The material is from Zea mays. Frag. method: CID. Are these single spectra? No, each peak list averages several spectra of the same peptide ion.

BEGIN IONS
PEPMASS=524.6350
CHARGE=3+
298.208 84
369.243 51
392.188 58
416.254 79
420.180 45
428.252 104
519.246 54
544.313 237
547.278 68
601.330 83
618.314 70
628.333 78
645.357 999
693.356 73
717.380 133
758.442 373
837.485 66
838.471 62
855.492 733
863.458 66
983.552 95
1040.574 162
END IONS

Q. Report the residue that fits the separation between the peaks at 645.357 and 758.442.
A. Peak-to-peak difference 113.085; matches leucine or isoleucine (L/I), residue mass 113.084.

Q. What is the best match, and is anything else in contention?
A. VVVAYGGAPITQQLR [0.99]

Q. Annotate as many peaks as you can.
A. 645.36 y5, 855.49 y7, 758.44 y6, 544.31 y4, 1040.57 y10, 717.38 b8, 428.25 y7^2+, 983.55 y9, 298.21 b3, 416.25 y3, 628.33 b7-18, 837.49 y7-18, 838.47 y7-17, 369.24 b4

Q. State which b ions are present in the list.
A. b3, b4 and b8.